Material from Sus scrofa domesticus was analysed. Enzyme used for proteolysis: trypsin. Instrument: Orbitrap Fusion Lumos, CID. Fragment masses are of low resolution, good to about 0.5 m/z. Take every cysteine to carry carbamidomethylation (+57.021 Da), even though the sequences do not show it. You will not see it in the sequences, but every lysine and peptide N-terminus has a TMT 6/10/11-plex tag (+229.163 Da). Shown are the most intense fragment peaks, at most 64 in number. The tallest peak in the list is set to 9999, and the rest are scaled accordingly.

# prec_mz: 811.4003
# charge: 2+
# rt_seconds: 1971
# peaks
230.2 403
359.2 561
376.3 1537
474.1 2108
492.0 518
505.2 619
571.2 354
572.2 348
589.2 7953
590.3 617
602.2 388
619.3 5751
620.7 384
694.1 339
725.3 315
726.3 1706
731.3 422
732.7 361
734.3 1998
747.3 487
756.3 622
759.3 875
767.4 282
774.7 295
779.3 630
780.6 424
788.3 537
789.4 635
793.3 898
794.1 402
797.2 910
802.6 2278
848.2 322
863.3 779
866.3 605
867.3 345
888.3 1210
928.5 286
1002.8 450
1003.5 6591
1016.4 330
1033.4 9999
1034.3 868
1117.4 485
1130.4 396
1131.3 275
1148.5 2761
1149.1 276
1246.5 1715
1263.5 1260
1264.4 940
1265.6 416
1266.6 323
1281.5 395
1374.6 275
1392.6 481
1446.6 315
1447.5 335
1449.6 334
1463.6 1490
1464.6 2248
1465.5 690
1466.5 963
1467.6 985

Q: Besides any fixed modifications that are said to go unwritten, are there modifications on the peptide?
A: No.

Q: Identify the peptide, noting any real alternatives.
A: EDDGLEDNEK
Estimated probability: 99%
Close rivals: n/a

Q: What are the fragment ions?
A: 376.3 is y1, 505.2 is y2, 619.3 is y3, 734.3 is y4, 863.3 is y5, 1033.4 is y7, 1148.5 is y8, 1263.5 is y9, 474.1 is b2, 589.2 is b3, 759.3 is b5, 888.3 is b6, 1003.5 is b7, 1117.4 is b8, 1246.5 is b9, 602.2 is y3-NH3, 1016.4 is y7-NH3, 1130.4 is y8-H2O, 571.2 is b3-H2O, 731.3 is a5, 802.6 is precursor-H2O 2+, 590.3 is b3 isotope, 1034.3 is y7 isotope, 1131.3 is y8-H2O isotope, 1264.4 is y9 isotope

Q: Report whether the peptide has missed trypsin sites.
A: Missed sites: 0.